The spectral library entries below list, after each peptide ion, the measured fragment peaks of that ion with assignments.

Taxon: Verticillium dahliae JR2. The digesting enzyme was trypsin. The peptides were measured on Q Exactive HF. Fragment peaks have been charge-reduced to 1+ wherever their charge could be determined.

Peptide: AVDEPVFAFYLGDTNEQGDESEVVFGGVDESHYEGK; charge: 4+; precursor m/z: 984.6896
283.143	0.078 [int. FY-CO]
286.140	0.295 [b3]
311.138	0.052 [int. FY]
315.167	0.047 [y3-H2O]
316.152	0.038 [y3-NH3]
333.177	0.080 [y3]
342.128	0.086 [int. DEP]
344.143	0.053 [int. VDE]
344.196	0.127 [int. PVF]
366.182	0.061 [int. FAF]
372.140	0.047
382.176	0.078 [int. AFY]
387.187	0.093 [a4]
415.181	0.098 [b4]
415.233	0.156 [int. PVFA]
441.197	0.050 [int. VDEP]
455.230	0.049
496.238	0.149 [y4]
500.163	0.046
512.235	0.053 [b5]
517.188	0.055
526.266	0.069
562.304	0.119 [int. PVFAF]
583.302	0.040
611.196	0.039
611.306	0.072 [b6]
617.241	0.046
628.221	0.048
633.299	0.133 [y5]
659.303	0.082
712.335	0.092 [y13^2]
716.312	0.049
720.331	0.160 [y6]
725.368	0.136 [int. PVFAFY]
730.347	0.051
758.372	0.099 [b7]
793.339	0.055
806.366	0.045
829.412	0.158 [b8]
838.459	0.052
849.375	0.162 [y7]
863.379	0.043
964.401	0.268 [y8]
974.391	0.080
976.480	0.179 [b9]
1063.468	0.072 [y9]
1084.479	0.066 [y20^2]
1120.484	0.330 [y10]
1139.541	0.083 [b10]
1140.520	0.089
1159.504	0.056 [y11-H2O]
1177.511	0.870 [y11]
1306.552	0.046
1324.578	1.000 [y12]
1343.539	0.043
1423.648	0.390 [y13]
1425.673	0.054
1522.725	0.081 [y14]
1651.739	0.043
1982.840	0.057 [y18]
2039.878	0.174 [y19]
2149.914	0.131 [y20-H2O]
2667.091	0.089 [y25-NH3]
2683.113	0.089
Estimated probability: 99%

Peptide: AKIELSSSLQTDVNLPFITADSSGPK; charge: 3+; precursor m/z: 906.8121
187.108	0.022
200.140	0.106 [b2]
201.123	0.038 [int. LS]
211.143	0.012 [int. LP]
212.103	0.077
214.119	0.029 [int. VN]
215.140	0.013 [int. IT]
217.082	0.015 [int. TD]
217.134	0.127 [int. PF-CO]
226.120	0.012
226.153	0.011 [y2-H2O]
228.133	0.023 [int. NL]
242.148	0.024 [int. LQ]
243.134	0.036 [int. IE]
244.165	0.025 [y2]
245.128	0.137 [int. PF]
270.182	0.012
301.188	0.042 [y3]
310.213	0.011
313.223	0.014 [b3]
325.186	0.055 [int. NLP]
327.130	0.014 [int. QTD-H2O]
329.145	0.011 [int. DVN]
329.184	0.011 [int. SLQ]
345.140	0.028 [int. QTD]
358.212	0.040 [int. LPF]
388.218	0.034 [y4]
430.191	0.016 [int. TDVN]
438.271	0.011
442.270	0.027 [b4]
452.224	0.011
475.252	0.118 [y5]
484.312	0.011 [int. KIEL]
512.295	0.013
543.277	0.011
555.351	0.057 [b5]
590.273	0.060 [y6]
599.303	0.015
642.379	0.026 [b6]
643.357	0.013
645.319	0.011 [int. PFITAD]
654.311	0.014
661.316	0.098 [y7]
719.317	0.011
762.362	0.281 [y8]
816.441	0.013 [b8]
875.448	0.176 [y9]
911.520	0.011 [b9-H2O]
929.521	0.034 [b9]
938.487	0.025
1022.512	0.126 [y10]
1057.578	0.040 [b10]
1101.550	0.015 [y11-H2O]
1119.567	1.000 [y11]
1232.641	0.027 [y12]
1264.610	0.011
1273.654	0.068 [b12]
1346.702	0.049 [y13]
1348.713	0.011
1372.725	0.024 [b13]
1378.647	0.020
1486.761	0.015 [b14]
1487.779	0.023
1599.860	0.015 [b15]
Estimated probability: 99%

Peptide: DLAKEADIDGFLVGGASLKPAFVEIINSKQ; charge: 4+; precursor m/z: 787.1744
216.134	0.260 [int. SK]
229.118	0.264 [b2]
258.144	0.116 [y2-NH3]
273.120	0.094 [int. GGAS]
275.171	0.265 [y2]
312.165	0.095 [int. NSK-H2O]
313.150	0.129
316.166	0.142 [int. PAF]
324.228	0.286
330.178	0.152 [int. NSK]
341.193	0.200
358.210	0.149
362.203	0.234 [y3]
368.193	0.193
386.202	0.192
415.237	0.093 [int. PAFV]
423.295	0.107
456.220	0.148
476.245	0.420 [y4]
514.749	0.116 [b10^2]
544.274	0.174 [int. PAFVE]
552.342	0.093
555.288	0.098
557.290	0.198 [b5]
574.284	0.100
589.331	0.478 [y5]
628.330	0.185 [b6]
657.357	0.214 [int. PAFVEI]
702.416	0.207 [y6]
727.331	0.204
729.342	0.135
743.359	0.446 [b7]
800.382	0.141
829.456	0.119
831.458	0.260 [y7]
842.355	0.199
856.447	0.204 [b8]
876.408	0.126
928.523	0.139
929.529	0.158 [y18^2]
947.450	0.104
953.478	0.119
955.451	0.219
971.477	0.194 [b9]
1028.490	1.000 [b10]
1048.528	0.160
1057.568	0.221
1060.555	0.113 [y9-NH3]
1084.490	0.268
1147.591	0.287
1157.549	0.098 [b11-H2O]
1158.570	0.096
1170.647	0.142
1175.556	0.891 [b11]
1183.556	0.230
1228.664	0.092 [y11-NH3]
1245.678	0.996 [y11]
1283.732	0.109
1288.637	0.319 [b12]
1296.635	0.172
1506.777	0.584
1701.950	0.145 [y16]
1758.975	0.528 [y17]
1859.047	0.239
Estimated probability: 99%

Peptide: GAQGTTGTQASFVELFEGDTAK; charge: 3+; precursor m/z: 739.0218
200.103	0.045 [int. AQ]
201.123	0.089 [y2-NH3]
207.113	0.065 [int. SF-CO]
215.139	0.064 [int. EL-CO]
218.150	0.098 [y2]
219.150	0.131 [int. FV-CO]
229.118	0.153 [int. VE]
233.165	0.077
235.108	0.056 [int. SF]
242.113	0.044
243.134	0.042 [int. EL]
247.145	0.069 [int. FV]
249.124	0.043 [int. FE-CO]
256.202	0.070
257.124	0.090 [b3]
269.125	0.085 [int. QGT-H2O]
274.103	0.048 [int. GDT]
277.118	0.117 [int. FE]
287.134	0.087 [int. QGT]
314.143	0.042 [b4]
319.199	0.254 [y3]
327.130	0.073
370.171	0.072
376.186	0.042 [int. FVE]
385.133	0.045
397.182	0.046 [b5-H2O]
415.193	0.054 [b5]
434.224	0.118 [y4]
449.162	0.049
463.215	0.044 [int. SFVE]
491.246	0.581 [y5]
498.228	0.106 [b6-H2O]
516.241	0.057 [b6]
528.239	0.113
555.249	0.046 [b7-H2O]
573.263	0.047 [b7]
602.276	0.100 [y6-H2O]
620.288	0.497 [y6]
638.283	0.082
656.298	0.099 [b8-H2O]
674.309	0.073 [b8]
686.310	0.042
731.337	0.047
749.343	0.070 [y7-H2O]
767.356	1.000 [y7]
784.361	0.041 [b9-H2O]
802.373	0.046 [b9]
814.363	0.064
855.390	0.050 [b10-H2O]
873.403	0.053 [b10]
880.442	0.575 [y8]
924.412	0.126
942.426	0.288 [b11-H2O]
960.434	0.091 [b11]
991.471	0.137 [y9-H2O]
1009.484	0.602 [y9]
1071.489	0.069
1072.477	0.057
1089.486	0.084 [b12-H2O]
1107.518	0.044 [b12]
1108.547	0.314 [y10]
1193.574	0.099
1255.625	0.067 [y11]
1342.648	0.117 [y12]
Estimated probability: 99%

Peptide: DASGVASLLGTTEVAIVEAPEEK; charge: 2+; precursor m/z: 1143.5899
227.102	0.044 [int. PE]
244.129	0.056 [int. SGV]
254.149	0.051
258.144	0.066 [y2-H2O]
276.155	0.166 [y2]
297.156	0.044
313.114	0.191 [b4-H2O]
315.166	0.105 [int. ASGV]
328.148	0.045
331.125	0.141 [b4]
356.144	0.116 [int. PEE]
369.175	0.052
384.190	0.080
386.202	0.055
387.188	0.054 [y3-H2O]
402.201	0.134 [a5]
412.181	0.104 [b5-H2O]
430.193	0.228 [b5]
456.210	0.055
473.238	0.053 [a6]
483.218	0.057 [b6-H2O]
484.237	0.066 [y4-H2O]
495.218	0.095
497.273	0.050
498.257	0.043
501.228	0.100 [b6]
502.250	1.000 [y4]
513.229	0.069
555.275	0.056 [y5-H2O]
559.267	0.074
570.250	0.140 [b7-H2O]
573.288	0.543 [y5]
588.260	0.118 [b7]
612.296	0.189
654.346	0.088
665.325	0.109
672.356	0.110
683.336	0.207 [b8-H2O]
684.328	0.122
701.345	0.086 [b8]
702.331	0.374 [y6]
725.386	0.046
767.420	0.050
785.432	0.058
796.419	0.105 [b9-H2O]
801.398	0.462 [y7]
814.430	0.114 [b9]
872.448	0.048
914.484	0.186 [y8]
954.492	0.042 [b11-H2O]
971.503	0.075
985.521	0.282 [y9]
1084.584	0.117 [y10]
1085.603	0.049
1213.629	0.114 [y11]
1314.673	0.157 [y12]
1415.722	0.169 [y13]
1454.733	0.101 [y14-H2O]
1472.744	0.686 [y14]
1585.828	0.363 [y15]
1698.915	0.078 [y16]
1785.942	0.104 [y17]
1857.002	0.042
1857.963	0.056
Estimated probability: 99%